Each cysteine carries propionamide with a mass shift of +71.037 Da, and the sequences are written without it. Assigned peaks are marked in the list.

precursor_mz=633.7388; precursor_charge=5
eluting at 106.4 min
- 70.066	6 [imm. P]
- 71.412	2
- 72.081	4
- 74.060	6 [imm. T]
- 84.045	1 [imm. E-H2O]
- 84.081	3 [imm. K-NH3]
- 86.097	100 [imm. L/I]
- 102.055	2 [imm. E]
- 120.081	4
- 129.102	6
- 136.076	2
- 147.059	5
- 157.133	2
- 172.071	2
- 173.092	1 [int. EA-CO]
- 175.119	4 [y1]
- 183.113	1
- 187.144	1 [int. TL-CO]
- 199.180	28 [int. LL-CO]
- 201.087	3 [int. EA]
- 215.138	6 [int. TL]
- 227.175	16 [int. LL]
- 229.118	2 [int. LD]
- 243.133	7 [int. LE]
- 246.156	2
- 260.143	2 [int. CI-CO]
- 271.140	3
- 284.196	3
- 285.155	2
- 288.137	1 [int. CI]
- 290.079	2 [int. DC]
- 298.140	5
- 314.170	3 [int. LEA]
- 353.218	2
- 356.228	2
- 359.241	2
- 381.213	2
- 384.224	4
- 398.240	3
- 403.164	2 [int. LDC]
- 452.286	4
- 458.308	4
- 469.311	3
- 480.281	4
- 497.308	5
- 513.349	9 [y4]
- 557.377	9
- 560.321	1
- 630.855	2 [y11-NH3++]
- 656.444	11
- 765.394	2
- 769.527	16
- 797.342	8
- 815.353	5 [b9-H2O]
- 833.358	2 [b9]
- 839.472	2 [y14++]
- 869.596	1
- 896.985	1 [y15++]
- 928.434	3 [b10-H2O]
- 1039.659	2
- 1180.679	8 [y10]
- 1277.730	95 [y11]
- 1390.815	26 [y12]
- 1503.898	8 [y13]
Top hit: KDGN[+0.9840]ASGTTLLEALDCILPPTRPTDKPLR, probability 80%
Observed mass: 3163.658 Da

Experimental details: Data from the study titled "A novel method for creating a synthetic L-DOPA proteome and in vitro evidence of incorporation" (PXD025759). This one is from Homo sapiens. Sample conditions: strain: SH-SY5Y; material: cell lysate tryptic digest (pooled, untreated cells); treatment: none (unconverted control digest); dose: none. Enzyme: trypsin. Instrument of acquisition: Q Exactive.